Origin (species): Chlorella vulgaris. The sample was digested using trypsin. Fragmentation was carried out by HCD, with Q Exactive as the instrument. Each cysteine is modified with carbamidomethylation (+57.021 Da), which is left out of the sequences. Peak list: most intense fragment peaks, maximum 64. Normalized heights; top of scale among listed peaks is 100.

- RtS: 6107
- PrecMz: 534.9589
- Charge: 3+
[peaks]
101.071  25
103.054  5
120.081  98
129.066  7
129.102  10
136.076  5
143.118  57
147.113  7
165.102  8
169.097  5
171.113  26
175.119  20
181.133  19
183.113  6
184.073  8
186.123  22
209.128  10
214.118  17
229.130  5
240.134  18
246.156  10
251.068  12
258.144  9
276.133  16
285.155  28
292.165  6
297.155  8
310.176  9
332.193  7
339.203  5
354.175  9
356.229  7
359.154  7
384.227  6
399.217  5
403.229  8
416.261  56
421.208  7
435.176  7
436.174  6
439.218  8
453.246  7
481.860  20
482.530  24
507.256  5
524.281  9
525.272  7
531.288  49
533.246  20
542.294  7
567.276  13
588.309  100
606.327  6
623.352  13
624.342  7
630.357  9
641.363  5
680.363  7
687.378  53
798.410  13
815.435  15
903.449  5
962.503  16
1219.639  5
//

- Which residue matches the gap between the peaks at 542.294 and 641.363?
  Here the gap is 99.069, a match for valine (V) with its residue mass of 99.068.

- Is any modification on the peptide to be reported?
  No, none.

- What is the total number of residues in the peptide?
  It contains 16 residues.

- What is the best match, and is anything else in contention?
  AVNVGTVFQVGDGIAR
Conf.: very strong, 99%

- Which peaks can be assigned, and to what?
  Q immonium = 101.071, F immonium = 120.081, a2 = 143.118, b2 = 171.113, y1 = 175.119, internal VN-CO = 186.123, internal VN = 214.118, y2-NH3 = 229.130, internal VGT-H2O = 240.134, y2 = 246.156, internal VGT = 258.144, internal FQ = 276.133, b3 = 285.155, a4 = 356.229, b4 = 384.227, y8-H2O^2 = 399.217, y4 = 416.261, b6-H2O = 524.281, y5 = 531.288, b6 = 542.294, y6 = 588.309, b7-H2O = 623.352, b7 = 641.363, y7 = 687.378, y8-NH3 = 798.410, y8 = 815.435, y9 = 962.503, y12 = 1219.639